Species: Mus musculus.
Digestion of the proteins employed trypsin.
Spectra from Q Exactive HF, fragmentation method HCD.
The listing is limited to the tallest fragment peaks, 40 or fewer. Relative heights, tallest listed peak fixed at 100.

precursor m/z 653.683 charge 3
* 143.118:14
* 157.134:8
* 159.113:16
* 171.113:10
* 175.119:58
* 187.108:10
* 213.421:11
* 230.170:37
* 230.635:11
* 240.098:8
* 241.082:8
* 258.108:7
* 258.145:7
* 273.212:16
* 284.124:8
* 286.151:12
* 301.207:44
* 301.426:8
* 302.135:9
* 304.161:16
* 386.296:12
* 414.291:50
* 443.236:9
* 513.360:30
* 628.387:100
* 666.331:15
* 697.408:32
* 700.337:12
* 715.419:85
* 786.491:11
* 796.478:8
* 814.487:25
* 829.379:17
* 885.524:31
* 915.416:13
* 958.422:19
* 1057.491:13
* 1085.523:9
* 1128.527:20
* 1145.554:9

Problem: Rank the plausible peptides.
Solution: {"[TMT6plex]-AIVDSVAVEEQERER": "99%"}

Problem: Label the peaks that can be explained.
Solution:
mz,ion
143.118,int VA-CO
159.113,int SV-CO
171.113,int VA
175.119,y1
187.108,int SV
230.170,cleaved tag
230.635,y3²⁺
240.098,int EQ-H2O
258.108,int EQ
258.145,int SVA
273.212,a1
284.124,int VDS-H2O
286.151,y2-H2O
301.207,b1
302.135,int VDS
304.161,y2
386.296,a2
414.291,b2
443.236,y3-NH3
513.360,b3
628.387,b4
666.331,y11²⁺
697.408,b5-H2O
700.337,y5-NH3
715.419,b5
786.491,a6
796.478,b6-H2O
814.487,b6
829.379,y6-NH3
885.524,b7
958.422,y7-NH3
1057.491,y8-NH3
1128.527,y9-NH3
1145.554,y9

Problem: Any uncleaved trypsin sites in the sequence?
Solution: 1 missed, following R13.